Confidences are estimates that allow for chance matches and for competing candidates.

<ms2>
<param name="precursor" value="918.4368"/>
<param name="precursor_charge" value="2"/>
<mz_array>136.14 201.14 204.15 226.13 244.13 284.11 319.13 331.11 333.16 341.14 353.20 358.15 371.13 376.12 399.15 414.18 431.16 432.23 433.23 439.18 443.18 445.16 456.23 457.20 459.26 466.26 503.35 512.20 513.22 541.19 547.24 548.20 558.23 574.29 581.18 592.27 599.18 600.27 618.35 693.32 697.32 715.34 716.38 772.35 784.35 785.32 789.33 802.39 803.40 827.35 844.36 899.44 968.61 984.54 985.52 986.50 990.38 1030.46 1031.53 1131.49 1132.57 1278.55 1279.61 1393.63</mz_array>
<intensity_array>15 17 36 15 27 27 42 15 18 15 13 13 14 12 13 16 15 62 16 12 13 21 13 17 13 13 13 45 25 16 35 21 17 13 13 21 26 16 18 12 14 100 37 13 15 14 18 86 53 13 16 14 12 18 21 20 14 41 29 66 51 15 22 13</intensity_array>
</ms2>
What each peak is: {"204.15": "y2+", "319.13": "y3+", "432.23": "y4+", "547.24": "y5+", "618.35": "y6+", "715.34": "y7+", "802.39": "y8+", "459.26": "y9++", "1030.46": "y10+", "1131.49": "y11+", "1278.55": "y12+", "201.14": "b2+", "558.23": "b5+", "414.18": "y4-H2O+", "784.35": "y8-H2O+", "541.19": "b5-NH3+", "789.33": "b7-NH3+", "697.32": "y7-H2O+ or y13++", "433.23": "y4+ isotope", "716.38": "y7+ isotope", "803.40": "y8+ isotope", "1031.53": "y10+ isotope", "1132.57": "y11+ isotope"}
Matches:
  ISDQNFTLDSPADLDGK 99%
Mods: none; Calculated mass: 1834.8585 Da; Bonds covered: 12 of 16; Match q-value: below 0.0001; Order not fixed by the main ion series: I1-S2, D3-N5, G16-K17

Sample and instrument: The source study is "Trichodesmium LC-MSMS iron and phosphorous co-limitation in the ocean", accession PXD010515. Species of origin: Trichodesmium erythraeum IMS101. Sample conditions: strain: IMS101. Proteolytic enzyme: trypsin. The experiment used Orbitrap Fusion as its mass spectrometer. Fragment tolerance: 0.5 m/z.